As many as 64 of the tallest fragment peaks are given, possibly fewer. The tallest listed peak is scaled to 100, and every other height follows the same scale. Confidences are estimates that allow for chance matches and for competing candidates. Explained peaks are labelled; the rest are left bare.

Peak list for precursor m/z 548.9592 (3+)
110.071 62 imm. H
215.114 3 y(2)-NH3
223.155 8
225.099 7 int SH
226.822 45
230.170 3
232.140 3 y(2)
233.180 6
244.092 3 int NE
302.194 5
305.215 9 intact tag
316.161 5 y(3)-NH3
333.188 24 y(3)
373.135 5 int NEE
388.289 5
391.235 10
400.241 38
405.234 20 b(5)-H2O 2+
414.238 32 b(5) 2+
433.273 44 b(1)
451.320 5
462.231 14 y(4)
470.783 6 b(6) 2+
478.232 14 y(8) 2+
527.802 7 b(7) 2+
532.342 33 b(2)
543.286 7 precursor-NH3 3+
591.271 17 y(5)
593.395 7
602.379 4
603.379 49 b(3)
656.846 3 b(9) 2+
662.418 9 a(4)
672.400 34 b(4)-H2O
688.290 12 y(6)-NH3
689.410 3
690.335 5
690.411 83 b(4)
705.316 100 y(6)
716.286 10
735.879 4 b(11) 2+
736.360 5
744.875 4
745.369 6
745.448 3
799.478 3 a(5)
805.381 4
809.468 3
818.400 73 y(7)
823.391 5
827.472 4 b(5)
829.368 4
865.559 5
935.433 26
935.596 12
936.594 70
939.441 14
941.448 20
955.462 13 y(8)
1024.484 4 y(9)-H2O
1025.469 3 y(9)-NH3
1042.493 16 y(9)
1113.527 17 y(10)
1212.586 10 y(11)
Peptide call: (+304.21)-QVASHINEETGR
How sure: 99%
Alternatives: none in contention
Modified residues: a TMTpro tag on the N-terminus; Elemental formula: C62[13C]7H114N20[15N]2O24; Monoisotopic mass: 1643.8552 Da; Explained intensity: 69%; Backbone bonds with an ion: 11 of 11; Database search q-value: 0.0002; Observed mass: 1643.856 Da; Order taken from the database: none

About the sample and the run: The peptides result from digestion with trypsin. Recorded on Orbitrap Fusion Lumos.